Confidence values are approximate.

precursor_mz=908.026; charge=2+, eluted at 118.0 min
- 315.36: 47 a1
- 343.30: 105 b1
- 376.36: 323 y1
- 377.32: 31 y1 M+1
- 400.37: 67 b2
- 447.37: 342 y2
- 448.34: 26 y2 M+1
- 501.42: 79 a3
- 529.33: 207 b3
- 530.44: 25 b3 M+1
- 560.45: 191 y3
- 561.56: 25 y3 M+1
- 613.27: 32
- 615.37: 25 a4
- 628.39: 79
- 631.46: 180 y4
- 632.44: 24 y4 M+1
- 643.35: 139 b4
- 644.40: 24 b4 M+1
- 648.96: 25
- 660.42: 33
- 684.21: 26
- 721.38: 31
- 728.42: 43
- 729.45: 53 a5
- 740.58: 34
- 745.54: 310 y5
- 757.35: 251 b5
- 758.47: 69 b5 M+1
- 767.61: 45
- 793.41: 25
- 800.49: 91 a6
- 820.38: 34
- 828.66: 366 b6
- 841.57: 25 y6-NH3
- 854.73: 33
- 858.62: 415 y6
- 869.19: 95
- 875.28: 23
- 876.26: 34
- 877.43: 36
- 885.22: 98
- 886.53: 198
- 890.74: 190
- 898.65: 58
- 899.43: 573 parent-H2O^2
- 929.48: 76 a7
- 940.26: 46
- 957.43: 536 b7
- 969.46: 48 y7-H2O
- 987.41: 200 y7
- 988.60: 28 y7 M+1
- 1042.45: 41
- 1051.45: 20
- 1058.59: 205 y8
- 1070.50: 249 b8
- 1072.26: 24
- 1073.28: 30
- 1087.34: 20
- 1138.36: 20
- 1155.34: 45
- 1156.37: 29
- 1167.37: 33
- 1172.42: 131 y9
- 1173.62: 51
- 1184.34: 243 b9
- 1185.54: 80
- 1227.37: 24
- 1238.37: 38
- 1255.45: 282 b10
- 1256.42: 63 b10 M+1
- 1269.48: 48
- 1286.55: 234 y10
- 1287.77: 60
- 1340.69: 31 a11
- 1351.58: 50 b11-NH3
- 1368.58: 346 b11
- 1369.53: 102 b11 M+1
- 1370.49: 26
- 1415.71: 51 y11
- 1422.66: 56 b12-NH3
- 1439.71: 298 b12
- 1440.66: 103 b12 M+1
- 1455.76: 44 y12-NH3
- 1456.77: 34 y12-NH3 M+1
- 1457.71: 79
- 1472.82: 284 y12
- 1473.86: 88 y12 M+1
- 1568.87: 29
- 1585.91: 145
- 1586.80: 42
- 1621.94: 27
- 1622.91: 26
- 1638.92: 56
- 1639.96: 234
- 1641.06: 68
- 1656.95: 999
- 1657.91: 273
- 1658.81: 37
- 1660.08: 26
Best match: [TMT6plex]-LGENNAELNALAK[TMT6plex] - confident
Molecular formula: C73[13C]8H137N19[15N]2O25 | Matched intensity: 67% | Bonds covered: 12 of 12 | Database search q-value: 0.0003 | Protein match: Carboxypeptidase B (CPB1, P15086) | Protein positions: 320-332 | Taxon: Homo sapiens

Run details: The sample derives from Homo sapiens. Sample details: run type: fraction series; material: hiPSC-derived pancreatic endocrine cells and adult pancreatic islets (mixed in TMT pool); extract: basic pH reversed-phase peptide fraction. Protease for the digest: trypsin. These are CID spectra acquired on Orbitrap Fusion. MS2 resolution: low (0.5 m/z tolerance).